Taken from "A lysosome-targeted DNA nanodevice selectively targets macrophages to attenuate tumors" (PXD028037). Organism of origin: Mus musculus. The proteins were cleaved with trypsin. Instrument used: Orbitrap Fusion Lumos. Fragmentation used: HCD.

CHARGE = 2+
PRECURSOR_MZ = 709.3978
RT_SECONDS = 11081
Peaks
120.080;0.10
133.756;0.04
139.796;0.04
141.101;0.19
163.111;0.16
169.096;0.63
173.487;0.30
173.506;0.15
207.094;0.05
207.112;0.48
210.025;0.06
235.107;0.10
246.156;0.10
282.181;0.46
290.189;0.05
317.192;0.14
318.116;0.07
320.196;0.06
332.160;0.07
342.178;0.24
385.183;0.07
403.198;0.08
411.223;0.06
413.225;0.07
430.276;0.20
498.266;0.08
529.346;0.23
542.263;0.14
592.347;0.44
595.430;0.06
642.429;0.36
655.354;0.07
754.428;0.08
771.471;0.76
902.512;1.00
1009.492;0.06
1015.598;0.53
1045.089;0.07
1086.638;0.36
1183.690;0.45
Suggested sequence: SFPALMELVLAAR (confidence 99%)
Modified residues: none
Calculated monoisotopic mass: 1416.7799 Da
Precursor mass error: +0.8 ppm
Bonds covered: 10 of 12
Protein match: Conserved oligomeric Golgi complex subunit 2 (Cog2, Q921L5)
Fragment ions: [(246.16, "y2"), (317.19, "y3"), (430.28, "y4"), (529.35, "y5"), (642.43, "y6"), (771.47, "y7"), (902.51, "y8"), (1015.60, "y9"), (1086.64, "y10"), (1183.69, "y11"), (592.35, "y11++"), (235.11, "b2"), (332.16, "b3"), (403.20, "b4"), (385.18, "b4-H2O"), (498.27, "b5-H2O"), (207.11, "a2"), (141.10, "int PA-CO"), (169.10, "int PA"), (282.18, "int PAL"), (542.26, "int PALME"), (120.08, "Imm-F")]